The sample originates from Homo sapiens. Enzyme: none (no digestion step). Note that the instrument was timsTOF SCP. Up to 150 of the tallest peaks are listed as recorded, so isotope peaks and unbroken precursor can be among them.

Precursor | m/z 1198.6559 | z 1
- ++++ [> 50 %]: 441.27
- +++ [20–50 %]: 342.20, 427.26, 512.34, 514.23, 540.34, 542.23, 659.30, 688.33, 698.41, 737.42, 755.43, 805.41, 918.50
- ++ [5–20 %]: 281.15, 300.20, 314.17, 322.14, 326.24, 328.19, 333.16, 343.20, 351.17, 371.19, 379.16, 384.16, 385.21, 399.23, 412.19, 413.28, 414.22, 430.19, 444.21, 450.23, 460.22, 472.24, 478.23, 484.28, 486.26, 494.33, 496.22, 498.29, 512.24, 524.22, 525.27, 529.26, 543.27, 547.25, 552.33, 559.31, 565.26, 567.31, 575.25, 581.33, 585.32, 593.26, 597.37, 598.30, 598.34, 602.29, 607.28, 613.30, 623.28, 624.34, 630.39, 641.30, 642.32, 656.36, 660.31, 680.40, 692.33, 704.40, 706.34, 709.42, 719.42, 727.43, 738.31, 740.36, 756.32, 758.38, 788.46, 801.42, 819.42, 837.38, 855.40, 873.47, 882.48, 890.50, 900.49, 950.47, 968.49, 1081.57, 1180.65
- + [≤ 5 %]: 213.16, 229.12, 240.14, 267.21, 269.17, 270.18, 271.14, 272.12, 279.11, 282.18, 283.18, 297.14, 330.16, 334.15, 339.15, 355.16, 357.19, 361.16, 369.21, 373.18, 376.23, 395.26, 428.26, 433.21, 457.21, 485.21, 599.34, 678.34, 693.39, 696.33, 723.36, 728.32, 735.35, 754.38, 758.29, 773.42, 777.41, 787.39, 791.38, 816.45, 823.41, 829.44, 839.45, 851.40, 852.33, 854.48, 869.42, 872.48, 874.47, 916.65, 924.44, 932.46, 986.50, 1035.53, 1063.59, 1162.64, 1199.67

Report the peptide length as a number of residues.
Peptide length = 11 residues.

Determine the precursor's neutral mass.
Result 1197.649 Da; calc: (m/z − 1.00728) × 1.

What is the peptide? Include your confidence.
1) VLIDVGTGYYV (0.99)

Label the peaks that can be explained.
b2: 213.16
int. DVG: 272.12
y2: 281.15
int. TGY: 322.14
b3: 326.24
int. IDV: 328.19
int. LID: 342.20
int. LID iso1: 343.20
int. DVGT: 373.18
int. GTGY: 379.16
int. GYY: 384.16
int. IDVG: 385.21
a4: 413.28
b4: 441.27
y3: 444.21
int. TGYY: 485.21
a5: 512.34
b5: 540.34
b6: 597.37
y5: 602.29
y6-H2O: 641.30
y6: 659.30
y6 iso1: 660.31
b7-H2O: 680.40
b7: 698.41
a8: 727.43
b8-H2O: 737.42
y7-H2O: 740.36
b8: 755.43
y7: 758.38
y8-H2O: 855.40
a9: 890.50
b9-H2O: 900.49
b9: 918.50
y9-H2O: 968.49
y9: 986.50
b10: 1081.57
precursor-H2O: 1180.65

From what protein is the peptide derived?
Prefoldin subunit 5 (PFDN5, Q99471), residues 82 to 92.